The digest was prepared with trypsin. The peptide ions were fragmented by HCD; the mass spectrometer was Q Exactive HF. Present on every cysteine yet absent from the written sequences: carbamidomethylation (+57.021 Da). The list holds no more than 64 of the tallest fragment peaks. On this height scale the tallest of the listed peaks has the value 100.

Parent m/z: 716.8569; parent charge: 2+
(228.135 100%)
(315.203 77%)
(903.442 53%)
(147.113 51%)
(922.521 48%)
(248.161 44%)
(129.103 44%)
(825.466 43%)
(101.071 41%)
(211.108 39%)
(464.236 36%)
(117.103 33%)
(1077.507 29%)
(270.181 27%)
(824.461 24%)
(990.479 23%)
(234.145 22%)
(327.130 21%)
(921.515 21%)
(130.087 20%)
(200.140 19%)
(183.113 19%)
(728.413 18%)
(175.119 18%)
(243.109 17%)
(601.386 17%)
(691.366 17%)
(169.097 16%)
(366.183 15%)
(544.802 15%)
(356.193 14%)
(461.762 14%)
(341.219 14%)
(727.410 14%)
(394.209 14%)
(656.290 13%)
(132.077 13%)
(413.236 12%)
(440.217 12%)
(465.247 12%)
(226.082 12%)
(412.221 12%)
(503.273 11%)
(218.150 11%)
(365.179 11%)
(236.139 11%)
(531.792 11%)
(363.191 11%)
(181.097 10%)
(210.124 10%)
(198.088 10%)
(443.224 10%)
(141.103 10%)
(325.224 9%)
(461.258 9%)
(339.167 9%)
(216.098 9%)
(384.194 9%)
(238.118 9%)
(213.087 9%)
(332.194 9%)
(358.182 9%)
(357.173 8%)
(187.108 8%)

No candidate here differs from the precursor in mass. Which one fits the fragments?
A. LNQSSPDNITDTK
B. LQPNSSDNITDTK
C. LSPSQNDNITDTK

Choose A, LNQSSPDNITDTK. b and y ions with a match: 11 for A, 5 for B and 5 for C.

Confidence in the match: 99%
Explained peaks: y1 +K at 147.11; y2 +T at 248.16; y3 +D at 363.19; y4 +T at 464.24; y6 +NI at 691.37; y8 +PD at 903.44; y9 +S at 990.48; y10 +S at 1077.51; b2 +LN at 228.14; b3 +Q at 356.19; b4 +S at 443.22; y1-H2O at 129.10; y1-NH3 at 130.09; b2-H2O at 210.12; b2-NH3 at 211.11; b3-NH3 at 339.17; a2 at 200.14; int PDN at 327.13; int PDNI at 440.22; int PDNITD at 656.29; Imm-Q at 101.07